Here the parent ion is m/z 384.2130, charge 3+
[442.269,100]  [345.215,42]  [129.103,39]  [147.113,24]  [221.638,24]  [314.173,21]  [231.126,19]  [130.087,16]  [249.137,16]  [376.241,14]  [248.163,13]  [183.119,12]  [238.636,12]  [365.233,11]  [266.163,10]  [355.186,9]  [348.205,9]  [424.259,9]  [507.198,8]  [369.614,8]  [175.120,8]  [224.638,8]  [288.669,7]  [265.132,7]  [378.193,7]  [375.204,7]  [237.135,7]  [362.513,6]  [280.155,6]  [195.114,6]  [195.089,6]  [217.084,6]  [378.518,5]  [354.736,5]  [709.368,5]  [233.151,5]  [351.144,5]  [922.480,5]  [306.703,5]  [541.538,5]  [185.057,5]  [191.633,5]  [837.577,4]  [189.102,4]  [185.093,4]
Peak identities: y1-H2O (129.103); y1-NH3 (130.087); y1 (147.113); b3^2 (183.119); internal PP (195.114); internal TD (217.084); y4^2 (221.638); internal HV (237.135); b4-NH3^2 (238.636); y2 (248.163); b2-NH3 (249.137); b2 (266.163); b5-H2O^2 (288.669); y3 (345.215); b3-NH3 (348.205); b6^2 (355.186); b3 (365.233); y4-H2O (424.259); y4 (442.269); b6 (709.368)
Proposed peptide: KHVQTDPPTK
Reliability: 0.99
Modified residues: none
Elemental formula: C50H83N15O16
Matched intensity: 67%
Protein's organism: Trichoplusia ni

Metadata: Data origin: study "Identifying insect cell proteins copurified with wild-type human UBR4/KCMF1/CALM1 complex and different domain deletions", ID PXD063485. The sample analysed here came from Trichoplusia ni. Complexes overexpressed in High Five cells, purified by HisTrap and size-exclusion chromatography; in-solution urea denaturation, DTT/IAA, digestion with trypsin, LysC or AspN (semi-specific N-terminal search); Orbitrap Exploris 480. Experimental condition: strain: High Five cells; material: purified recombinant human UBR4/KCMF1/CALM1 complex with copurified insect proteins; extract: HisTrap affinity and size-exclusion purification. Proteins were digested with trypsin. Peptides were fragmented with HCD and the spectra were recorded on Orbitrap Exploris 480.